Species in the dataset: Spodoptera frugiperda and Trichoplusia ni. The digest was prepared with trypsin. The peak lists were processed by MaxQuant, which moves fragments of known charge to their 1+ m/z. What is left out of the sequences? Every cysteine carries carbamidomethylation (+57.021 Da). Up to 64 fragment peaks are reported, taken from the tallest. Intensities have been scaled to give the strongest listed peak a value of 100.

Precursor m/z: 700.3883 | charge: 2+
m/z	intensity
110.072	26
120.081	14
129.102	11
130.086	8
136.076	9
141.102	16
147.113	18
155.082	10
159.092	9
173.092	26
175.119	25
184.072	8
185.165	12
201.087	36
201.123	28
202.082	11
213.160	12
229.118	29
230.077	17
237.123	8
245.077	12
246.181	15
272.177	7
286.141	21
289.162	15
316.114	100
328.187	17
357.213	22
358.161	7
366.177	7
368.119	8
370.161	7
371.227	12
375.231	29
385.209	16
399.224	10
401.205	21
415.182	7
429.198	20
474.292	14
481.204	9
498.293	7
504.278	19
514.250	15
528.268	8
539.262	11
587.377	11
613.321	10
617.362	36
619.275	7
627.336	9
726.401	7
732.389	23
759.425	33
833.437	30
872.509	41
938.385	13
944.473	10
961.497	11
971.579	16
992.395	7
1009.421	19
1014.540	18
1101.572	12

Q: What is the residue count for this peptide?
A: Length: 13 residues.

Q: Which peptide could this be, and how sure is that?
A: AEDLVLGDIVEVK (prob. 99%)

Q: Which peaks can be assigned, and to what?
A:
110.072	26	unknown
120.081	14	unknown
129.102	11	y1-H2O
130.086	8	y1-NH3
136.076	9	unknown
141.102	16	unknown
147.113	18	y1
155.082	10	unknown
159.092	9	unknown
173.092	26	a2
175.119	25	unknown
184.072	8	unknown
185.165	12	unknown
201.087	36	b2
201.123	28	unknown
202.082	11	unknown
213.160	12	unknown
229.118	29	unknown
230.077	17	unknown
237.123	8	unknown
245.077	12	unknown
246.181	15	y2
272.177	7	unknown
286.141	21	LGD internal
289.162	15	unknown
316.114	100	b3
328.187	17	DLV internal
357.213	22	y3-H2O
358.161	7	EDL internal
366.177	7	unknown
368.119	8	unknown
370.161	7	unknown
371.227	12	unknown
375.231	29	unknown
385.209	16	VLGD internal
399.224	10	LGDI internal
401.205	21	a4
415.182	7	unknown
429.198	20	b4
474.292	14	y4
481.204	9	unknown
498.293	7	unknown
504.278	19	unknown
514.250	15	unknown
528.268	8	b5
539.262	11	unknown
587.377	11	y5
613.321	10	unknown
617.362	36	unknown
619.275	7	unknown
627.336	9	unknown
726.401	7	unknown
732.389	23	unknown
759.425	33	y7
833.437	30	unknown
872.509	41	y8
938.385	13	unknown
944.473	10	unknown
961.497	11	unknown
971.579	16	y9
992.395	7	unknown
1009.421	19	unknown
1014.540	18	unknown
1101.572	12	unknown

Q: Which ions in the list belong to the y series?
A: y1, y2, y4, y5, y7, y8 and y9.

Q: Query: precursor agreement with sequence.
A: Error in ppm: +1.0 (calculated m/z 700.3876).

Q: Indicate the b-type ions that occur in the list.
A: b2, b3, b4 and b5.

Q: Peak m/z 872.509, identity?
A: The ion observed at m/z 872.509 is y8. It represents the last 8 residues (LGDIVEVK), charge 1+.